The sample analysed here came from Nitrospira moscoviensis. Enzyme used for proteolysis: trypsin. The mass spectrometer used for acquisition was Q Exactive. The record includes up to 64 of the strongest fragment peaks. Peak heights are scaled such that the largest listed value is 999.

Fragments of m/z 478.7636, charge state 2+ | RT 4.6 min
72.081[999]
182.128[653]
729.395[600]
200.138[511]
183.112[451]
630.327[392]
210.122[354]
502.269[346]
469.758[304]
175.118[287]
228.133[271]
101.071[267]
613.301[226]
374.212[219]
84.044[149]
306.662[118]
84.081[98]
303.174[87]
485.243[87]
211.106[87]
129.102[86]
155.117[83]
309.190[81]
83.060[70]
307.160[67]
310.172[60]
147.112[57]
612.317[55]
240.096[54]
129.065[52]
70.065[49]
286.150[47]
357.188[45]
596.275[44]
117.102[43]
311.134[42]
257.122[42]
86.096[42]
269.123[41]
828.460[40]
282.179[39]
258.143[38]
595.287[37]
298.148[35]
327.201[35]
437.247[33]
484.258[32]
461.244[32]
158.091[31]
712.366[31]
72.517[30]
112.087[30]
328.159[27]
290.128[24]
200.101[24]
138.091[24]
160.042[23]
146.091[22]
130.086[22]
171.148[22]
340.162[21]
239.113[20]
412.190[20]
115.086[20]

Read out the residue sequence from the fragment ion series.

The precursor m/z of 478.7636 at charge 2+ translates to a neutral mass of 955.513 Da.

The y-ion series, read from the C-terminus, with a start of 19.018 (water plus a proton):
y1 175.118: +156.100 = R
y2 303.174: +128.056 = Q
y3 374.212: +71.038 = A
y4 502.269: +128.057 = Q
y5 630.327: +128.058 = Q
y6 729.395: +99.068 = V
y7 828.460: +99.065 = V
MH+ - last y ion: 128.06 = Q

b series | from N-terminus | start H+ (1.007):
b2 228.133: +227.126 = perhaps A + R, or L/I + N, or Q + V (order unknown)
b3 327.201: +99.068 = V

Peptide match QVVQQAQR; calc. mass 955.520 Da.

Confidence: 99%
Ion assignments: 72.081 -> imm. V, 729.395 -> y6+, 200.138 -> a2+, 630.327 -> y5+, 210.122 -> b2-H2O+, 502.269 -> y4+, 469.758 -> precursor-H2O++, 175.118 -> y1+, 228.133 -> b2+, 101.071 -> a1+, 613.301 -> y5-NH3+, 374.212 -> y3+, 84.044 -> imm. Q-NH3, 303.174 -> y2+, 485.243 -> y4-NH3+, 211.106 -> b2-NH3+, 309.190 -> b3-H2O+, 310.172 -> b3-NH3+, 286.150 -> y2-NH3+, 357.188 -> y3-NH3+, 257.122 -> internal QQ, 828.460 -> y7+, 327.201 -> b3+, 437.247 -> b4-H2O+, 484.258 -> y4-H2O+, 158.091 -> y1-NH3+, 712.366 -> y6-NH3+, 112.087 -> imm. R-NH3, 328.159 -> internal QQA, 200.101 -> internal QA